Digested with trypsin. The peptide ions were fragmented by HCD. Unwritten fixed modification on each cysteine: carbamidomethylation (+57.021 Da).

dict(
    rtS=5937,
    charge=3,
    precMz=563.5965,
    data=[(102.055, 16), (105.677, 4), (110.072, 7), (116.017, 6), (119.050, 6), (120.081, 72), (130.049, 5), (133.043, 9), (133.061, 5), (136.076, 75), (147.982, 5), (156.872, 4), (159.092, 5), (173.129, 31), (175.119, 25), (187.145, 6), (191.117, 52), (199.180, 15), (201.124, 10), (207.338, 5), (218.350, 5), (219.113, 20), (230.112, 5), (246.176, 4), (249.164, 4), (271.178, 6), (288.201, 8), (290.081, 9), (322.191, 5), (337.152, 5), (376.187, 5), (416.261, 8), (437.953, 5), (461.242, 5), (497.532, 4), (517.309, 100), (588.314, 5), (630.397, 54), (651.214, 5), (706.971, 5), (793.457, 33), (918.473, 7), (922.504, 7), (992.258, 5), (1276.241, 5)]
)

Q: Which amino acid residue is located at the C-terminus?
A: It is arginine (R).

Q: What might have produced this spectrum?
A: AFLDCCEYITQLR
Certainty: 99%

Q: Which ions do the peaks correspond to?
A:
* 102.055 = Imm-E
* 120.081 = Imm-F
* 133.043 = Imm-C(cam)
* 136.076 = Imm-Y
* 175.119 = y1
* 191.117 = a2
* 219.113 = b2
* 230.112 = int(TQ)
* 271.178 = y2-NH3
* 288.201 = y2
* 290.081 = int(CE)
* 376.187 = int(FLD)
* 416.261 = y3
* 517.309 = y4
* 630.397 = y5
* 793.457 = y6
* 922.504 = y7